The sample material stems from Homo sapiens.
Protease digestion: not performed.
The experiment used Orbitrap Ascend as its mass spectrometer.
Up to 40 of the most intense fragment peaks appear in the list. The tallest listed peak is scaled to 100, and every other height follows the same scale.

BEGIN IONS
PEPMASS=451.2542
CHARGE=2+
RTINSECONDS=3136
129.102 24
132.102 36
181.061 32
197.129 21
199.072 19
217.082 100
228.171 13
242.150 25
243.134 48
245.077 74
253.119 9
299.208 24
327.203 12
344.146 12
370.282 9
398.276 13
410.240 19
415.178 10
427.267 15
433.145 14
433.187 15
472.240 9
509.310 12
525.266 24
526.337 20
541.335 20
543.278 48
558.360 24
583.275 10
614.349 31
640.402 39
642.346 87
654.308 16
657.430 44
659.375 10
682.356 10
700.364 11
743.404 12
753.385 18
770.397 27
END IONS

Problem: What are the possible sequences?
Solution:
- DEVKAVQL (0.99)

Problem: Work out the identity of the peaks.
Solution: y1+ 132.102, y5+ 558.360, y6+ 657.430, b2+ 245.077, b3+ 344.146, b4+ 472.240, b5+ 543.278, b6+ 642.346, y2-H2O+ 242.150, y2-NH3+ 243.134, y5-NH3+ 541.335, y6-NH3+ 640.402, b5-H2O+ 525.266, b7-NH3+ 753.385, a2+ 217.082, a6+ 614.349, int. VK 228.171, int. VKA 299.208, int. VKAV 398.276, int. KAVQ 427.267

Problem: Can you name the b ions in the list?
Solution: b2, b3, b4, b5 and b6.

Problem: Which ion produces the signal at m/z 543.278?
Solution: The annotation at m/z 543.278 is b5+, which stands for the first 5 residues (DEVKA), charge 1+.

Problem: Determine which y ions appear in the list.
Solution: y1, y5 and y6.

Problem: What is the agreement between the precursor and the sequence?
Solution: Since the calculated m/z is 451.2531, the error works out to +2.4 ppm.